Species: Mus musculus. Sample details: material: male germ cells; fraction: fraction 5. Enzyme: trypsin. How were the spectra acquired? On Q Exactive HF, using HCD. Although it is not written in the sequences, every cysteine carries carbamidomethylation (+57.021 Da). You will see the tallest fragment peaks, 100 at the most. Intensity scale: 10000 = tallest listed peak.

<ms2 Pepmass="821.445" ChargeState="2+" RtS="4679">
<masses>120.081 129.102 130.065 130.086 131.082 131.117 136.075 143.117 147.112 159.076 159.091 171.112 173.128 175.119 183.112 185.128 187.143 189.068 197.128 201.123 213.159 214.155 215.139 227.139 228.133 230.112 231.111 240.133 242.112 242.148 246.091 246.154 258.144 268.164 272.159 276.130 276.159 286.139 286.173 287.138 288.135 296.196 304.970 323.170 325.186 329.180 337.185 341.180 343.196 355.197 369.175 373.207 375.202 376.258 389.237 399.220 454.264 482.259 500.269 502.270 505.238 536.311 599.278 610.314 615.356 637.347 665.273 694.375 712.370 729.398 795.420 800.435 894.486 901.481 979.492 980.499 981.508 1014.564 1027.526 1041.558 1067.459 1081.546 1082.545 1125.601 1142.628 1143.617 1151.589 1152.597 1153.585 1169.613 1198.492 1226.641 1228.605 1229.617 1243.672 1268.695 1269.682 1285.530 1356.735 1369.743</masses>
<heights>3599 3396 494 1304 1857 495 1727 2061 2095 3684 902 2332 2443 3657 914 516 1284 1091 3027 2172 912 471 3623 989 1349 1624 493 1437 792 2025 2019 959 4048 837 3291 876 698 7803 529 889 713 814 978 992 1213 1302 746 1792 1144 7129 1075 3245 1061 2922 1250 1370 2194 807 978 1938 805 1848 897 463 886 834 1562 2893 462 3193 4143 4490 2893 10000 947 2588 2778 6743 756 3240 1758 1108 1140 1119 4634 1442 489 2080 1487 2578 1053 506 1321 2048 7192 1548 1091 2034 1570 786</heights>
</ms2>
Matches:
  DGIITQLTANLQQAR, confident
PTMs: none
Chemical formula: C69H120N22O24
Taxon: Mus musculus
Residues the ladder does not order: D1-I3
What each peak is: 175.12 (y1), 246.15 (y2), 258.14 (a3), 268.16 (LTA-H2O internal), 286.14 (b3), 286.17 (LTA internal), 325.19 (ITQ-H2O internal), 343.20 (ITQ internal), 399.22 (b4), 482.26 (b5-H2O), 500.27 (b5), 502.27 (y4), 610.31 (b6-H2O), 615.36 (y5), 712.37 (y6-NH3), 729.40 (y6), 800.44 (y7), 901.48 (y8), 1014.56 (y9), 1027.53 (b10), 1125.60 (y10-NH3), 1142.63 (y10), 1226.64 (y11-NH3), 1243.67 (y11), 1268.70 (b12)